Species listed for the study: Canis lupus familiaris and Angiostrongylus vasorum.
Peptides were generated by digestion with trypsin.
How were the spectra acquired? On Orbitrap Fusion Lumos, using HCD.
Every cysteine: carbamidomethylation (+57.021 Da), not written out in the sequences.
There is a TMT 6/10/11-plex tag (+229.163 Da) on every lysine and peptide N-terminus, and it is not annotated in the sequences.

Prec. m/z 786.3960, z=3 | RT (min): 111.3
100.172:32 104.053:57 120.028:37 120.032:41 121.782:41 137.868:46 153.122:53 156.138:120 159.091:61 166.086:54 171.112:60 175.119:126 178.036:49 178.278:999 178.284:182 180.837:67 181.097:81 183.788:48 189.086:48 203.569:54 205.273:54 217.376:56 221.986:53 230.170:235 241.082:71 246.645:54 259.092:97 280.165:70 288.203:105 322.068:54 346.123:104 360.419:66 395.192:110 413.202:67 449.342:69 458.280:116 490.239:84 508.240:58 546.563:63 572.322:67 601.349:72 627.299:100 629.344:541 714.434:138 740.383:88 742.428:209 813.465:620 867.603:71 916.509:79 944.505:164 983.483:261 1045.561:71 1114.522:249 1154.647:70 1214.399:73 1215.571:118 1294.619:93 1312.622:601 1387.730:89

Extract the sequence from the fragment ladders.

The 3+ precursor ion, m/z 786.3960, has neutral mass 2356.166 Da.

y series from the C-terminal end, starting value H2O + H+ (19.018):
y1 175.119: +156.101 = R
y3 490.239: +315.120 = a mass that would fit E + W
y4 627.299: +137.060 = H
y5 740.383: +113.084 = L/I
y7 983.483: +243.100 = a mass that would fit D + Q, or E + N, or G + W
y8 1114.522: +131.039 = M
y9 1215.571: +101.049 = T
y10 1312.622: +97.051 = P
End of the y ladder to MH+: 1044.55 = an unassigned stretch

With a proton (1.007) as the starting point, the b ladder from the N-terminus reads:
b2 458.280: +457.273 = a mass that would fit D + L/I, or E + V, or M + P, after taking off the terminal +229.16
b3 572.322: +114.042 = N
b4 629.344: +57.022 = G
b5 742.428: +113.084 = L/I
b6 813.465: +71.037 = A
b7 944.505: +131.040 = M
b8 1045.561: +101.056 = T

So far the sequence reads <gap 457.273>NGLAMTPTM<gap 243.100>LH<gap 315.120>R, with masses in place of the unread parts. Mass does not tell L from I, so L stands for either.

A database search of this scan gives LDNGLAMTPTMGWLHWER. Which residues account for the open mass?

457.273 = (+229.16)-LD (calculated 457.274)
243.100 = GW (calculated 243.101)
315.120 = WE (calculated 315.122)
Peptide mass: 2356.166 Da (calculated).

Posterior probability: 99%
Fragment matches:
M immonium	104.053
W immonium	159.091
int GL	171.112
y1	175.119
cleaved tag	230.170
b2	458.280
y3	490.239
b3	572.322
a4	601.349
y4	627.299
b4	629.344
a5	714.434
y5	740.383
b5	742.428
b6	813.465
a7	916.509
b7	944.505
y7	983.483
b8	1045.561
y8	1114.522
y9	1215.571
y10-H2O	1294.619
y10	1312.622